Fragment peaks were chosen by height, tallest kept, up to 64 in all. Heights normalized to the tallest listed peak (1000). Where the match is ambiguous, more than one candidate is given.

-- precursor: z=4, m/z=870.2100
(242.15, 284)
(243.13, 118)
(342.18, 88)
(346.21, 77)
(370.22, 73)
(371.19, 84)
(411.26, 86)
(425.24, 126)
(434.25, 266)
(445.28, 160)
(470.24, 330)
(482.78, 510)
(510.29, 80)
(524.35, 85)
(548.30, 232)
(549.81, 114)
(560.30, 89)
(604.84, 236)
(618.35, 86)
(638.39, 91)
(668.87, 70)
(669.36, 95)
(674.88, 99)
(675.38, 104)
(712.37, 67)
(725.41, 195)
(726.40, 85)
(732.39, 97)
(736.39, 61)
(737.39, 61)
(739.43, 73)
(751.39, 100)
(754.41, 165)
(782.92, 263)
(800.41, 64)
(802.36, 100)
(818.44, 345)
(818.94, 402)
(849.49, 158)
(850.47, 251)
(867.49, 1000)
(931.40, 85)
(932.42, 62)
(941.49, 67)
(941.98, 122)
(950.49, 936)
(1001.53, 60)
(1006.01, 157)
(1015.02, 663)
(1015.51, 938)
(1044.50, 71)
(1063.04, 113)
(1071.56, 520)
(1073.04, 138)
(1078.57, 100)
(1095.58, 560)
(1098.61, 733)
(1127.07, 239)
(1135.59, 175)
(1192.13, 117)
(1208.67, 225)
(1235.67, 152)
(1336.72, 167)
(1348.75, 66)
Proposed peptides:
#1 IPSLLNTQPMLQLEYTATDLHPEALKDVQAK	0.80
#2 PISLLNTQPMLQLEYTATDLHPEALKDVQAK	0.15
Neutral mass: 3476.811 Da
Fragment annotation, assuming the first: 242.15 (internal-LQ), 243.13 (internal-LE), 342.18 (internal-PML), 346.21 (y3), 371.19 (internal-QLE), 411.26 (b4), 445.28 (y4), 470.24 (internal-QPML), 524.35 (b5), 549.81 (y10^2), 560.30 (y5), 618.35 (y11^2), 638.39 (b6), 674.88 (y12^2), 675.38 (y12^2 iso1), 712.37 (internal-PMLQLE), 732.39 (y13^2), 739.43 (b7), 782.92 (y14^2), 818.44 (y15^2), 818.94 (y15^2 iso1), 849.49 (b8-18), 850.47 (b8-17), 867.49 (b8), 941.49 (y17-18^2), 941.98 (y17-17^2), 950.49 (y17^2), 1006.01 (y18-18^2), 1015.02 (y18^2), 1015.51 (y18^2 iso1), 1063.04 (y19-17^2), 1071.56 (y19^2), 1078.57 (b10-17), 1095.58 (b10), 1098.61 (y10), 1127.07 (y20-17^2), 1135.59 (y20^2), 1192.13 (y21^2), 1208.67 (b11), 1235.67 (y11), 1336.72 (b12), 1348.75 (y12)

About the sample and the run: Origin (species): Cricetulus griseus. Sample conditions: strain: CHO-K1 (monoclonal antibody producing); material: cells; medium: SFM-II; treatment: temperature shift to 31 °C. Digestion was done with trypsin. The mass spectrometer used was Orbitrap Eclipse, with HCD as the fragmentation method.